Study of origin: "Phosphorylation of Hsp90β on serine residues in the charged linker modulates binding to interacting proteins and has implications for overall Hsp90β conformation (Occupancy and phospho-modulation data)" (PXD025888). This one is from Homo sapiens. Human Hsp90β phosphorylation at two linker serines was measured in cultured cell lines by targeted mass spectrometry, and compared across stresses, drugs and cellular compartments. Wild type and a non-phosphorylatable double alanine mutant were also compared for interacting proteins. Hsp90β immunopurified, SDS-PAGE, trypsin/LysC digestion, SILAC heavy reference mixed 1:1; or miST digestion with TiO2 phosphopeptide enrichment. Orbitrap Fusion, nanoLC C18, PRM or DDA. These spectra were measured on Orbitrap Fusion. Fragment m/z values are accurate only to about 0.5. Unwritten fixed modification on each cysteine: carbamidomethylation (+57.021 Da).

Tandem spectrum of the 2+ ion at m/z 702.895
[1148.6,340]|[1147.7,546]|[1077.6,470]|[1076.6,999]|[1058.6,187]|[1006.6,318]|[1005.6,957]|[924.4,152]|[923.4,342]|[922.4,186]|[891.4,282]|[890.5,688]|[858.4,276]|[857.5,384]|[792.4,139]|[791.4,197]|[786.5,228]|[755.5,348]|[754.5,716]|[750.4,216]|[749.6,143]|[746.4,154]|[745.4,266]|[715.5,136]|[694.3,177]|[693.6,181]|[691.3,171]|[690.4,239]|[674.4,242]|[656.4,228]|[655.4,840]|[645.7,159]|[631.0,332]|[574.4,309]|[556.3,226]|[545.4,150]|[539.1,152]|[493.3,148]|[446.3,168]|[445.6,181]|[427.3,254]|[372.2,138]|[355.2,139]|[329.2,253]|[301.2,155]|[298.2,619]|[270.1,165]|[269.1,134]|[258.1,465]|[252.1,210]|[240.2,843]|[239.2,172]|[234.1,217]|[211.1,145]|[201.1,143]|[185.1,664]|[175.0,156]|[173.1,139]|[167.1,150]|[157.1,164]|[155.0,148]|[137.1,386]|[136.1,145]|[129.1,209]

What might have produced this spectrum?
GSLAADK(+8.01)VVEEIR(+10.01)
Posterior probability: 99%
Other candidates: n/a

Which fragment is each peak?
167.1 y1-H2O
185.1 y1
240.2 b3-H2O
258.1 b3
298.2 y2
301.2 a4
329.2 b4
372.2 a5
427.3 y3
556.3 y4
574.4 y10^2
631.0 y11^2
655.4 y5
656.4 y5 isotope
674.4 y12^2
750.4 b8
754.5 y6
755.5 y6 isotope
890.5 y7
891.4 y7 isotope
1005.6 y8
1006.6 y8 isotope
1058.6 y9-H2O
1076.6 y9
1077.6 y9 isotope
1147.7 y10
1148.6 y10 isotope

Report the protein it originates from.
Peroxisomal multifunctional enzyme type 2 (HSD17B4, P51659), residues 51 to 63.